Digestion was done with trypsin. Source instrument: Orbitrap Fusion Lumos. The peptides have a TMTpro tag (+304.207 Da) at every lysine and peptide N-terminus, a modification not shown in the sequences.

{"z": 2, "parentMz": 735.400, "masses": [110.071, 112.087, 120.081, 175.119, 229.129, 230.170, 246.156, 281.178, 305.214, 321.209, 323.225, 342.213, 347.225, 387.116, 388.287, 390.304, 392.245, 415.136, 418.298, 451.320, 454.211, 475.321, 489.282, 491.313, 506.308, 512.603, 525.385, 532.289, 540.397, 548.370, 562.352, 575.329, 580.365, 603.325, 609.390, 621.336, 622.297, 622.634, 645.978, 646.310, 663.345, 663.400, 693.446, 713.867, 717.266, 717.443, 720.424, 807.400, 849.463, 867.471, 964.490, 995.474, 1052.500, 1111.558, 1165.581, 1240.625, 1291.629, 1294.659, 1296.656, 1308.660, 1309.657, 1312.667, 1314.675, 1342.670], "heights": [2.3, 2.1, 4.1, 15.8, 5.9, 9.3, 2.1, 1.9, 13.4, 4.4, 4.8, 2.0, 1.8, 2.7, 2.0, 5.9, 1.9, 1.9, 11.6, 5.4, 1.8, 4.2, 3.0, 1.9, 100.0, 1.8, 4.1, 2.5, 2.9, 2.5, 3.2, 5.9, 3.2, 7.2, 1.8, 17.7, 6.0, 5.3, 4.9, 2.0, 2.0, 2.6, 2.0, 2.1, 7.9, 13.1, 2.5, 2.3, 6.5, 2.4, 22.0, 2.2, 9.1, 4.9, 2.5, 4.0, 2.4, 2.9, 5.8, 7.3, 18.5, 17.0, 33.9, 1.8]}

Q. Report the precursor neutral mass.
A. The m/z less the proton mass (1.00728), all multiplied by 2, is 1468.785 Da.

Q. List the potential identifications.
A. LGSTGEN(+0.98)FLAR
Probability: 99%
Other candidates: none in contention

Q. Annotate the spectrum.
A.
506.308 → y4
964.490 → b7
621.336 → y5
175.119 → y1
305.214 → whole tag
418.298 → b1
1052.500 → y10
849.463 → b6
229.129 → y2-NH3
390.304 → a1
1111.558 → b8
475.321 → b2
120.081 → imm(F)
562.352 → b3
489.282 → y4-NH3
663.400 → b4
720.424 → b5
807.400 → y7
995.474 → y9
112.087 → imm(R-NH3)
246.156 → y2
342.213 → y3-NH3

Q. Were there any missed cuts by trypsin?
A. No missed sites.